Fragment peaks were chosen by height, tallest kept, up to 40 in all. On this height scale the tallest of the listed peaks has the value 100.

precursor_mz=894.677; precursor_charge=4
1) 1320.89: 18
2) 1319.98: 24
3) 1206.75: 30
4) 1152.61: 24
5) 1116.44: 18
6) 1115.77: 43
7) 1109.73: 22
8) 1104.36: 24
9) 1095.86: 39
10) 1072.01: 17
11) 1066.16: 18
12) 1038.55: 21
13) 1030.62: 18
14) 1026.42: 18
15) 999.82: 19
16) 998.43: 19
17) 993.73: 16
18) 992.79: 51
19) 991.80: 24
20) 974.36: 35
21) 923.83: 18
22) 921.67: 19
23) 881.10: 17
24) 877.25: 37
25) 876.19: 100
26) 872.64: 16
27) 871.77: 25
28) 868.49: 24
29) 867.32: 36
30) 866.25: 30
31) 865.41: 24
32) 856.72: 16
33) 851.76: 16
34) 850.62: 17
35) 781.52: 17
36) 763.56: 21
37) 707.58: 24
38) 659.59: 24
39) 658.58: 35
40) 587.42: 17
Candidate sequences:
#1 MSDLLQDVNQQLDQTAN[Deamidated]TLESTDQDIANQIRG: low, 45%
#2 MSDLLQDVNQQLDQTANTLESTDQ[Deamidated]DIANQIRG: very low, 30%
#3 anything else: very low, 25%
The doubt is over which residue is modified.
Ion assignments, assuming the first: 587.42 y5, 658.58 y6, 923.83 y17(2+), 974.36 y18(2+), 998.43 b9-H2O, 1038.55 y19(2+), 1095.86 y20(2+), 1152.61 y21(2+)

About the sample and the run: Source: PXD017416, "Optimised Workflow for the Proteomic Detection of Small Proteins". In terms of species, the sample is from Bacillus subtilis subsp. subtilis str. 168. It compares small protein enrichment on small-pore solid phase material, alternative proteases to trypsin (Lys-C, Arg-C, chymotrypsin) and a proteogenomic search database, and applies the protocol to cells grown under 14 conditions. Recorded for this sample: strain: 168 trp+; material: cells (intracellular proteins); extract: Lys-C digest; method: LTQ Orbitrap Elite, CID. Proteins were proteolysed with trypsin. Method used for fragmentation: CID. Fragment masses are of low resolution, good to about 0.5 m/z.